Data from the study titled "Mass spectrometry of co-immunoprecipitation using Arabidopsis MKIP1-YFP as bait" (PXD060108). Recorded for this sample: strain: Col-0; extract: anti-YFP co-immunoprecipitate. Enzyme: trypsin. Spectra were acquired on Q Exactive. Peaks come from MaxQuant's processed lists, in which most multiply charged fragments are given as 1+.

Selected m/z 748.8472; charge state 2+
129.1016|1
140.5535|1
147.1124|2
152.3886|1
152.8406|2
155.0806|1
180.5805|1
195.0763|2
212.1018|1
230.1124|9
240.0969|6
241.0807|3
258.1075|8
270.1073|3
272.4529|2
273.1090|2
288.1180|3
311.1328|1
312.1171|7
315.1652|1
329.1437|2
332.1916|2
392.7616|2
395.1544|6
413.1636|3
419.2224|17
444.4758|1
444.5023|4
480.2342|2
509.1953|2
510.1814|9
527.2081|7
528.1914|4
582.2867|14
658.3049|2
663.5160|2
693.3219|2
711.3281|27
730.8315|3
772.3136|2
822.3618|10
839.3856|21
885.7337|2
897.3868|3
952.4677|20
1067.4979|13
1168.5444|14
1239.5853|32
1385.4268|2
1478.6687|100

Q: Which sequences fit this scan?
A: QEATDLQEYSNAK
Confidence: 99%
Other contenders: nothing close

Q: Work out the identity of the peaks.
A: 129.1016 y1-H2O | 147.1124 y1 | 230.1124 a2 | 240.0969 b2-H2O | 241.0807 b2-NH3 | 258.1075 b2 | 270.1073 internal ATD-H2O | 288.1180 internal ATD | 311.1328 b3-H2O | 312.1171 b3-NH3 | 315.1652 y3-NH3 | 329.1437 b3 | 332.1916 y3 | 413.1636 b4-NH3 | 419.2224 y4 | 527.2081 b5-H2O | 528.1914 b5-NH3 | 582.2867 y5 | 658.3049 b6 | 693.3219 y6-H2O | 711.3281 y6 | 822.3618 y7-NH3 | 839.3856 y7 | 897.3868 b8-H2O | 952.4677 y8 | 1067.4979 y9 | 1168.5444 y10 | 1239.5853 y11

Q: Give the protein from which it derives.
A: Kinesin-like protein KIN-14A (KIN14A, Q9LX99), residues 81 to 93 (not unique: other genes encoding it, 10).

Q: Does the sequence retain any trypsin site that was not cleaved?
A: Missed cleavages: none.

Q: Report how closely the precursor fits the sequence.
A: Error +0.5 ppm vs. calculated m/z 748.8468.